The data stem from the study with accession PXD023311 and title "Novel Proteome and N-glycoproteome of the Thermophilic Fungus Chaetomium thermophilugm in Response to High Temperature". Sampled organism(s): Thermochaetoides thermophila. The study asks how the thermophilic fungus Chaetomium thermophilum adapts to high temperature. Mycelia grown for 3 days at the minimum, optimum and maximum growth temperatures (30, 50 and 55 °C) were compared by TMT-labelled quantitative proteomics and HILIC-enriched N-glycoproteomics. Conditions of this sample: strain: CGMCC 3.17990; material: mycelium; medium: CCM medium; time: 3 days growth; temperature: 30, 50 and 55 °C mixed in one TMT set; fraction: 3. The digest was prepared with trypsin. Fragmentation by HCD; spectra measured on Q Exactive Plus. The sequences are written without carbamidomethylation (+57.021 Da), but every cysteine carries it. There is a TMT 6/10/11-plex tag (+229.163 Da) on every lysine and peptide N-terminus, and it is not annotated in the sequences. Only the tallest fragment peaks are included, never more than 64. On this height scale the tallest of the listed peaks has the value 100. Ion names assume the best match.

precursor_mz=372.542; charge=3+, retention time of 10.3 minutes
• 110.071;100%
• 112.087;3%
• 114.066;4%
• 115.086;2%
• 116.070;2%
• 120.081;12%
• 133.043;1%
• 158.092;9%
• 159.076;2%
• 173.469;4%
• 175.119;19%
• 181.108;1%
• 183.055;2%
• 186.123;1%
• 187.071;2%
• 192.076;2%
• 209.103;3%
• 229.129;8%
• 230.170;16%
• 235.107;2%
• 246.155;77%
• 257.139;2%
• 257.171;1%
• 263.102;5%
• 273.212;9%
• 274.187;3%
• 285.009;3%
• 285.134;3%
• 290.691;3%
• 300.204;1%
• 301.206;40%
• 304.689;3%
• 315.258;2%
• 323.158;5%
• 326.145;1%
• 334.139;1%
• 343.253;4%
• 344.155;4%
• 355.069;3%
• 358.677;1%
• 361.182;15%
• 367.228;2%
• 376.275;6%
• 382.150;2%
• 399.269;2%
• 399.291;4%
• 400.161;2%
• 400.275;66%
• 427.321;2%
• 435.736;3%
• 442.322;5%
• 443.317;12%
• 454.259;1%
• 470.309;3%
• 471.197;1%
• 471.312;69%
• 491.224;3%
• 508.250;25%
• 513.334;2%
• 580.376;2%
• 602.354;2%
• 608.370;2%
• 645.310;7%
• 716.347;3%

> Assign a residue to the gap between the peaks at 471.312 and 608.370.
A gap of 137.058 fits histidine (H), residue mass 137.059.

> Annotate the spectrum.
  110.071 imm(H)
  112.087 imm(R-17)
  120.081 imm(F)
  158.092 y1-17
  159.076 internal DA-28
  175.119 y1
  181.108 internal AH-28
  187.071 internal DA
  209.103 internal AH
  229.129 y2-17
  230.170 whole tag
  235.107 internal FD-28
  246.155 y2
  257.139 internal HF-28
  263.102 internal FD
  273.212 a1
  285.134 internal HF
  301.206 b1
  304.689 b4^2+
  323.158 y5^2+
  334.139 internal FDA
  344.155 y3-17
  358.677 y6^2+
  361.182 y3
  400.161 internal HFD
  400.275 b2
  435.736 b6^2+
  443.317 a3
  471.197 internal AHFD
  471.312 b3
  491.224 y4-17
  508.250 y4
  580.376 a4
  608.370 b4
  645.310 y5
  716.347 y6

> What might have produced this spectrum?
AVAHFDAR (confidence 99%)